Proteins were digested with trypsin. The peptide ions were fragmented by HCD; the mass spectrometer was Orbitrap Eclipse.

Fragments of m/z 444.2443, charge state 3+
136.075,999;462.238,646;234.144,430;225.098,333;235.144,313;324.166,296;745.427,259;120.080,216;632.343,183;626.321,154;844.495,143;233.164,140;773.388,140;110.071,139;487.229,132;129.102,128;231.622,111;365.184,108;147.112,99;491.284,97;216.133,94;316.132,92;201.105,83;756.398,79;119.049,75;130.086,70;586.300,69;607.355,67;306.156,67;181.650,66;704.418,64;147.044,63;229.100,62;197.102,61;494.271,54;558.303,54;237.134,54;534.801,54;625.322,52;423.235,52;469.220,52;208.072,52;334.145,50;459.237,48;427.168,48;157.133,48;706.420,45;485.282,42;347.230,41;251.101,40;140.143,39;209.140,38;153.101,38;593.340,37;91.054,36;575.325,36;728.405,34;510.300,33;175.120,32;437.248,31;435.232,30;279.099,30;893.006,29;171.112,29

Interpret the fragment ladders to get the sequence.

The precursor sits at m/z 444.2443 with charge 3+, so the neutral mass is 1329.711 Da.

Starting from water plus a proton (19.018), the y series reads from the C-terminus:
y1 147.112: +128.094 = K
y2 234.144: +87.032 = S
y3 365.184: +131.040 = M
y4 462.238: +97.054 = P
y5 575.325: +113.087 = L/I
y6 632.343: +57.018 = G
y7 745.427: +113.084 = L/I
y8 844.495: +99.068 = V
Interval from the last y ion to the full peptide (MH+): 486.22 = a gap, left open

Starting from a proton (1.007), the b series reads from the N-terminus:
b ion 487.229: +486.222 = a gap, left open
b ion 586.300: +99.071 = V
b ion 756.398: +170.098 = maybe A + V, or G + L/I; order not shown

Result: [486.222]VLGLPMSK, incomplete where a mass is shown. Mass does not tell L from I, so L stands for either.

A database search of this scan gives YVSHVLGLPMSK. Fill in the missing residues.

486.222 Da is YVSH, whose residues add up to 486.223.
Calculated mass 1329.711 Da; observed 1329.711 Da.

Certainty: confident
Peaks accounted for:
immonium H	110.07
y1-H2O+	129.10
y1-NH3+	130.09
immonium Y	136.08
y1+	147.11
internal LG	171.11
internal SH-CO	197.10
internal PM-CO	201.11
internal HV-CO	209.14
y2-H2O+	216.13
internal SH	225.10
internal PM	229.10
y4++	231.62
y2+	234.14
a2+	235.14
internal HV	237.13
internal VSH-H2O	306.16
internal PMS	316.13
internal VSH	324.17
y3+	365.18
internal VSHV	423.24
internal SHVL	437.25
a4+	459.24
y4+	462.24
b4-H2O+	469.22
b4+	487.23
y9++	491.28
y10++	534.80
a5+	558.30
y5+	575.33
b5+	586.30
y6+	632.34
y7-NH3+	728.41
y7+	745.43
b7+	756.40
y8+	844.50